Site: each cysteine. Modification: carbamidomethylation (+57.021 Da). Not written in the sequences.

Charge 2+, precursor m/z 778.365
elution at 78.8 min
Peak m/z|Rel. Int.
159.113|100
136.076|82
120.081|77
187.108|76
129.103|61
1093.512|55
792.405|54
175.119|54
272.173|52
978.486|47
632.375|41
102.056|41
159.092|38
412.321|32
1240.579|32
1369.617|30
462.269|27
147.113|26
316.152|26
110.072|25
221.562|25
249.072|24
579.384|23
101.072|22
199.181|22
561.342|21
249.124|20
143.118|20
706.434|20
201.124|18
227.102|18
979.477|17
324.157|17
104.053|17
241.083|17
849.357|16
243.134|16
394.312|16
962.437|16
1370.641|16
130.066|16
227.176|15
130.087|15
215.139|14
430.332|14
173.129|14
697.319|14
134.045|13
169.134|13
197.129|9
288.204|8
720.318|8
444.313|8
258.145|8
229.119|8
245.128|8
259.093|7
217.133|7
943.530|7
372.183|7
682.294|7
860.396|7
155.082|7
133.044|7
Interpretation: SVEFDWCAVSSIR
Certainty: very strong, 99%
Close rivals: none
PTMs: only the fixed ones; Calculated monoisotopic mass: 1554.7137 Da; Share of listed intensity explained: 49%; Source protein: Carbamoyl-phosphate synthase [ammonia], mitochondrial (CPS1, P31327); Position in protein: 989-1001; Taxon: Homo sapiens; Order not fixed by the main ion series: S1-V2
Ions assigned:
  159.113 a2
  120.081 F immonium
  187.108 b2
  1093.512 y9
  792.405 y7
  175.119 y1
  978.486 y8
  632.375 y6
  102.056 E immonium
  159.092 W immonium
  1240.579 y10
  1369.617 y11
  462.269 y4
  316.152 b3
  561.342 y5
  201.124 SI internal
  173.129 SI-CO internal
  288.204 y2
  258.145 AVS internal
  229.119 VE internal
  133.044 C(cam) immonium

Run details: The sample comes from Homo sapiens. Recorded for this sample: material: liver tissue; method: LC-MS/MS, Q Exactive HF. Fragmented using HCD.